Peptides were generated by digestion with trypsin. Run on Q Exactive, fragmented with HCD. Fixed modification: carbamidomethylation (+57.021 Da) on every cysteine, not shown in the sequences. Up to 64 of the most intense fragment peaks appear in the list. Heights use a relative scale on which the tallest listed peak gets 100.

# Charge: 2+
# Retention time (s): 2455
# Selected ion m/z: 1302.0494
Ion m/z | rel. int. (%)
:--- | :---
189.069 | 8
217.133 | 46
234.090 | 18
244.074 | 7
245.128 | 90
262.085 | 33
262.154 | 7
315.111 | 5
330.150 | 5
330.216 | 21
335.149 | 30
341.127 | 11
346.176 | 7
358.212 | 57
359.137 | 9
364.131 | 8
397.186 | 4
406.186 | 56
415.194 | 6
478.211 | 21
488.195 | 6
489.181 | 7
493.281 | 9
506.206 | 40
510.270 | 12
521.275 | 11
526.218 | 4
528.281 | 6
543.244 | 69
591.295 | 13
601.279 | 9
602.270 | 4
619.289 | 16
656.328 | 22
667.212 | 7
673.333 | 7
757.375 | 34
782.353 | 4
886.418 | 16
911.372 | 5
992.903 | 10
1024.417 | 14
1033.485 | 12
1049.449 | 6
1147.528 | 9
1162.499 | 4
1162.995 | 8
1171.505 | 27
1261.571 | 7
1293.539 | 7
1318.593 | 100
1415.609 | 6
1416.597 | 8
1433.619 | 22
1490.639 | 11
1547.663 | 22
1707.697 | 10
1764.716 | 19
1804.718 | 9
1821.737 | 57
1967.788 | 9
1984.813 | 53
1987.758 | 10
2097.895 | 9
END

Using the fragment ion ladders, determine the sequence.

Precursor: m/z 1302.0494; charge: 2+; neutral mass: 2602.084 Da.

Take water plus a proton (19.018) as the start and read the y series from the C-terminus:
y2 335.149: +316.131 = a gap that may be C(+57.02) + R (this step gives no order)
y3 406.186: +71.037 = A
y4 543.244: +137.058 = H
y5 656.328: +113.084 = L/I
y6 757.375: +101.047 = T
y7 886.418: +129.043 = E
y8 1033.485: +147.067 = F
y9 1147.528: +114.043 = N
y10 1261.571: +114.043 = N
y11 1318.593: +57.022 = G
y12 1433.619: +115.026 = possibly D
y13 1490.639: +57.020 = G
y14 1547.663: +57.024 = G
y15 1707.697: +160.034 = C(+57.02)
y16 1764.716: +57.019 = G
y17 1821.737: +57.021 = G
y18 1984.813: +163.076 = Y
y19 2097.895: +113.082 = L/I
Last y ion to whole peptide (MH+): 505.20 = an unresolved gap

For the b series, read from the N-terminus and start from a proton (1.007):
b2 262.085: +261.078 = a gap that may be C(+57.02) + T, or M(+15.99) + N (this step gives no order)
b3 359.137: +97.052 = P
b4 506.206: +147.069 = F
b5 619.289: +113.083 = L/I
b6 782.353: +163.064 = Y

Together the steps give [261.078 Da]PFLYGGCGG[115.026 Da]GNNFETLHA[316.131 Da], with each open stretch written as its mass. Leu and Ile weigh the same, so both are written L.

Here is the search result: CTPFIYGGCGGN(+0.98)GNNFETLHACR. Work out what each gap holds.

- C(+57.02)T: calculated 261.078, observed 261.078
- N(+0.98): calculated 115.027, observed 115.026
- C(+57.02)R: calculated 316.132, observed 316.131
Calculated mass 2602.079 Da; observed 2602.084 Da.

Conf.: confident, 99%
Ions assigned:
335.149  y2
406.186  y3
543.244  y4
656.328  y5
757.375  y6
886.418  y7
1033.485  y8
1147.528  y9
1261.571  y10
1318.593  y11
1433.619  y12
1490.639  y13
1547.663  y14
1707.697  y15
1764.716  y16
1821.737  y17
911.372  y17^2
1984.813  y18
992.903  y18^2
2097.895  y19
1049.449  y19^2
1171.505  y21^2
262.085  b2
359.137  b3
506.206  b4
619.289  b5
782.353  b6
526.218  y4-17
1415.609  y12-18
1416.597  y12-17
1804.718  y17-17
1967.788  y18-17
1162.499  y21-18^2
1162.995  y21-17^2
244.074  b2-18
341.127  b3-18
488.195  b4-18
601.279  b5-18
234.090  a2
478.211  a4
591.295  a5
1293.539  precursor-17^2
217.133  internal PF-28
245.128  internal PF
346.176  internal TPF
358.212  internal PFI
521.275  internal PFIY